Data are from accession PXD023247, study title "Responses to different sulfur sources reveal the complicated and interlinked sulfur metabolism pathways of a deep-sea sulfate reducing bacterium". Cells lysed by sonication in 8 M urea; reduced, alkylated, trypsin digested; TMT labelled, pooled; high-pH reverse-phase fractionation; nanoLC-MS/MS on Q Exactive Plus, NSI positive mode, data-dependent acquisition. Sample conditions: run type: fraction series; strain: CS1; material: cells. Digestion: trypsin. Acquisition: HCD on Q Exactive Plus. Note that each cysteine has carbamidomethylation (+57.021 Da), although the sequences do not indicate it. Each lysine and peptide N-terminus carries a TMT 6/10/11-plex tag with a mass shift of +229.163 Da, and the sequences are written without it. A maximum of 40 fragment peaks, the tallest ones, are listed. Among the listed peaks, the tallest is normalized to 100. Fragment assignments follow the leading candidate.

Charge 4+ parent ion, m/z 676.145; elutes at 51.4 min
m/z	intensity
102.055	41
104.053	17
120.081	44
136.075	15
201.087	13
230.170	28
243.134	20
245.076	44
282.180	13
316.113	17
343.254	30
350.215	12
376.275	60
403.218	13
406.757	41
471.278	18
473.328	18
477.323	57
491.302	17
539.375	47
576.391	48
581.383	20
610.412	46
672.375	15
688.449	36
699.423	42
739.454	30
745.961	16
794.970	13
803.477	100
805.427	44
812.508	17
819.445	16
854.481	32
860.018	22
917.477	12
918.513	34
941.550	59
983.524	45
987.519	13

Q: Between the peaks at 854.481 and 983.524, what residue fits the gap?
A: The difference is 129.043, which corresponds to glutamate (E), residue mass 129.043.

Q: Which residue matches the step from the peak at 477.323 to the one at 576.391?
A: Here the gap is 99.068, a match for valine (V) with its residue mass of 99.068.

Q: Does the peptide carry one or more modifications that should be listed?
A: Affirmative: deamidation on N9.

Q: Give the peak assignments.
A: 376.275 y1, 477.323 y2, 576.391 y3, 581.383 y6++, 688.449 y8++, 745.961 y9++, 803.477 y10++, 860.018 y11++, 343.254 b1, 539.375 b3, 610.412 b4, 739.454 b5, 854.481 b6, 983.524 b7, 794.970 y10-NH3++, 201.087 internal-AE, 243.134 internal-EL, 245.076 internal-ED, 316.113 internal-AED, 102.055 imm. E, 230.170 whole tag

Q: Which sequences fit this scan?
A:
* LPVAEDELN(deam)DTIKDIVTK (confident, 98%)

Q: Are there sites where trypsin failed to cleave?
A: After K13; 1 in total.

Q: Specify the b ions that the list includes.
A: b1, b3, b4, b5, b6 and b7.

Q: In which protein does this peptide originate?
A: Uncharacterized protein (E8L03_09630, A0ABX6NEY7), residues 174 to 191; the same sequence is also encoded elsewhere (other genes: 1).